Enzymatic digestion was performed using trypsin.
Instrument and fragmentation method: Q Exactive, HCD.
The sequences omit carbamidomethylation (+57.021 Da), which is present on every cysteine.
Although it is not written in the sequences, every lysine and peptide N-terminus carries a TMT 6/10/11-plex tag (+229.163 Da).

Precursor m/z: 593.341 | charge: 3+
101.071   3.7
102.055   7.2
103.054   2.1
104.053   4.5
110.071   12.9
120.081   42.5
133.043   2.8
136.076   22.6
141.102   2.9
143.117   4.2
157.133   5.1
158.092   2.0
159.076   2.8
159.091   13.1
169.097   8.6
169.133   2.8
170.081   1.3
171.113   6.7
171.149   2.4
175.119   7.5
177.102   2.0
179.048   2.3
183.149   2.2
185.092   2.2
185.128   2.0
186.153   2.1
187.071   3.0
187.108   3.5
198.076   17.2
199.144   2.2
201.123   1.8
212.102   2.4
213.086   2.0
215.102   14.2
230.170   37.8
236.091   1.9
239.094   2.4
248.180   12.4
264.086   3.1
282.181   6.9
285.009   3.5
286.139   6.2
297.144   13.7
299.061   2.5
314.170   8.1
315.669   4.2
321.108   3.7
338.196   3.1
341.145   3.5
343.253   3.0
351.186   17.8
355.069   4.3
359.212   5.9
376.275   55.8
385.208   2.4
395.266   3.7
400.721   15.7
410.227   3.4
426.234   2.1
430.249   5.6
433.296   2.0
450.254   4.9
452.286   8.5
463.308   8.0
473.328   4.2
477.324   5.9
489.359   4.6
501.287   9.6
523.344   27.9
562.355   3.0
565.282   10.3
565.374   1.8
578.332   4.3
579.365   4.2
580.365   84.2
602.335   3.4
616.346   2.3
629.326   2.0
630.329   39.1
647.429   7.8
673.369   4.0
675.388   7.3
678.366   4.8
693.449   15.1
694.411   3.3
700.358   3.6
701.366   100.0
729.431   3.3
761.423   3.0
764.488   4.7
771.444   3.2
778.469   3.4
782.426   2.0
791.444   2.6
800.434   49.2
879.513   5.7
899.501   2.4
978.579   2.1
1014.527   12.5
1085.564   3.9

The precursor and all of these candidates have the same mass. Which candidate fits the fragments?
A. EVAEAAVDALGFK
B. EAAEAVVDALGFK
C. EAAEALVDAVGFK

EAAEAVVDALGFK, labeled B.

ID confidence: firm
Ions assigned: 376.275 -> y1 +K, 523.344 -> y2 +F, 580.365 -> y3 +G, 693.449 -> y4 +L, 764.488 -> y5 +A, 879.513 -> y6 +D, 978.579 -> y7 +V, 359.212 -> b1 +E, 430.249 -> b2 +A, 501.287 -> b3 +A, 630.329 -> b4 +E, 701.366 -> b5 +A, 800.434 -> b6 +V, 899.501 -> b7 +V, 1014.527 -> b8 +D, 1085.564 -> b9 +A, 562.355 -> y3-18, 782.426 -> b6-18, 602.335 -> a4, 673.369 -> a5, 143.117 -> int. AV-28, 157.133 -> int. AL-28, 159.076 -> int. DA-28, 171.113 -> int. AV, 171.149 -> int. VV-28, 185.128 -> int. AL, 187.071 -> int. DA, 187.108 -> int. VD-28, 199.144 -> int. VV, 215.102 -> int. VD, 286.139 -> int. VDA, 314.170 -> int. VVD, 385.208 -> int. AVVD, 102.055 -> Imm-E, 120.081 -> Imm-F, 230.170 -> cleaved tag